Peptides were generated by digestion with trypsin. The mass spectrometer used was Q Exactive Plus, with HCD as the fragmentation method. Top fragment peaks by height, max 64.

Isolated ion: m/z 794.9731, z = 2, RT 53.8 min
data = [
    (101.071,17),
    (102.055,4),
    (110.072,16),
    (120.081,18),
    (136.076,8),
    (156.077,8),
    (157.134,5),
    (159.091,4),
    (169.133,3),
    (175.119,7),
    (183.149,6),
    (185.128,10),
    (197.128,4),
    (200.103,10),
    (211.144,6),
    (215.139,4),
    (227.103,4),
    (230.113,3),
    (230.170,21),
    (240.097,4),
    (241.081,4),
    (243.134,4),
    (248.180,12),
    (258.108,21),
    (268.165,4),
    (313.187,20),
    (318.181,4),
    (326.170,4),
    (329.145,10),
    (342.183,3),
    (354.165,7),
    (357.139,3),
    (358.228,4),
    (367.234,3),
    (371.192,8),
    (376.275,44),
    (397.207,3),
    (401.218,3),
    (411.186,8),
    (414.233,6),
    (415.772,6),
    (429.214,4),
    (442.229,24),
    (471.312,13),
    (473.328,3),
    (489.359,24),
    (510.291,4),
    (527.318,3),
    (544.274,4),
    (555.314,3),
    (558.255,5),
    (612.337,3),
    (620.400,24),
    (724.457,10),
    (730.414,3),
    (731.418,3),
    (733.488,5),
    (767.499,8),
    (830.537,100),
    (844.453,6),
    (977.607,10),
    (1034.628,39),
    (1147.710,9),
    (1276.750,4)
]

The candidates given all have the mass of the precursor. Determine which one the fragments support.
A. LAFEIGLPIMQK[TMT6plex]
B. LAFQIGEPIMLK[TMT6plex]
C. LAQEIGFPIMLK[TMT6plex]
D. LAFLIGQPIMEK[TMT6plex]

LAQEIGFPIMLK[TMT6plex], candidate C. Match counts for b and y ions: 2 for A, 6 for B, 14 for C and 2 for D.

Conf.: 99%
Marked peaks:
830.54 y5
376.28 y1
1034.63 y7
489.36 y2
442.23 b4
620.40 y3
230.17 cleaved tag
258.11 int. QE
313.19 b3
120.08 imm(F)
101.07 imm(Q)
977.61 y6
200.10 int. AQ
185.13 b2
329.15 int. AQE
1147.71 y8
371.19 int. QEI
211.14 int. PI
183.15 int. PI-CO
414.23 a4
157.13 a2
733.49 y4
240.10 int. QE-H2O
215.14 int. EI-CO
102.06 imm(E)
1276.75 y9
243.13 int. EI
318.18 int. IGF
342.18 int. PIM
527.32 a5
230.11 int. QE-CO
555.31 b5
612.34 b6